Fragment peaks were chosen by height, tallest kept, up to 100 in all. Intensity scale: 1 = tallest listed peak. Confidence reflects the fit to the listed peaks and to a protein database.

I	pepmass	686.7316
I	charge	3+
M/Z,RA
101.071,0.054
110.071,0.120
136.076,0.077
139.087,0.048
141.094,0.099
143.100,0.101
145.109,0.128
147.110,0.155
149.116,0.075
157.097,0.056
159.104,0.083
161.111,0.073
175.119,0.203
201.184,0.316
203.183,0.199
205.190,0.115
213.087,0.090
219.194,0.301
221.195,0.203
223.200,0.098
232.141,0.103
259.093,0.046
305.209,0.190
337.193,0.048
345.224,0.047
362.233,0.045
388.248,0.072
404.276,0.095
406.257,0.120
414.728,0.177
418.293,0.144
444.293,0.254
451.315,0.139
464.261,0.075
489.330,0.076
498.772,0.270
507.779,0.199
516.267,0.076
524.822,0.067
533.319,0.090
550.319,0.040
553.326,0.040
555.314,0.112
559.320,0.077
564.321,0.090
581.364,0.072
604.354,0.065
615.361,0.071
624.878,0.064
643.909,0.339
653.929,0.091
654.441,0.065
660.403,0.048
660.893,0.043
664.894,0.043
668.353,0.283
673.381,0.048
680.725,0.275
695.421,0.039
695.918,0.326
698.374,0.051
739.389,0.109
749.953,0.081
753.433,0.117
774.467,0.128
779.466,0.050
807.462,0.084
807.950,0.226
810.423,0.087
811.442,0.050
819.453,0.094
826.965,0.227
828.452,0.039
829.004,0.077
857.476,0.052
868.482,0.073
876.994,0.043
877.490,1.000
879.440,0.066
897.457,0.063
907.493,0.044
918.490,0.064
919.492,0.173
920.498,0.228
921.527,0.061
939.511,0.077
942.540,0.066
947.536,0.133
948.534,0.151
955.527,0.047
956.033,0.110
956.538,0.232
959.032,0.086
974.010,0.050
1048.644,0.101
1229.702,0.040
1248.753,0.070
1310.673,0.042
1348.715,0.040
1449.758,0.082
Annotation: 175.119 = y1 +R, 232.141 = y2 +G, 345.224 = y3 +L, 444.293 = y4 +V, 559.320 = y5 +D, 1048.644 = y7 +GK[+304.2054], 524.822 = y7^2, 581.364 = y8^2 +L, 1248.753 = y9 +S, 624.878 = y9^2, 660.403 = y10^2 +A, 695.918 = y11^2 +A, 753.433 = y12^2 +D, 826.965 = y13^2 +F, 406.257 = b1 +[+304.2054]-T, 553.326 = b2 +F, 668.353 = b3 +D, 739.389 = b4 +A, 810.423 = b5 +A, 897.457 = b6 +S, 807.950 = b10^2, 857.476 = b11^2 +V, 942.540 = b13^2 +LG, 879.440 = b6-H2O, 680.725 = prec-H2O^3, 305.209 = tag ion
Candidate peptides:
1. [+304.2054]-TFDAASLGK[+304.2054]DVLGR, 0.99
Formula: C77[13C]14H152N24[15N]2O27 | Error: -0.0 ppm | Intensity explained: 28% | Bonds covered: 12 of 13 | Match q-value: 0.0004 | Protein's organism: Phaeodactylum tricornutum | Neutral mass: 2057.173 Da | Order not shown by the fragments: G8-K9

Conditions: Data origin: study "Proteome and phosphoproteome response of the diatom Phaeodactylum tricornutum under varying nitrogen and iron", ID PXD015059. The sample was sourced from Phaeodactylum tricornutum. Trypsin digestion, iTRAQ 8-plex labelling, fractionation, IMAC phosphopeptide enrichment for phospho runs, LC-MS/MS on LTQ Orbitrap Velos or Velos Pro. The sample: material: cells. Digestion was done with trypsin. Data acquired on LTQ Orbitrap Velos.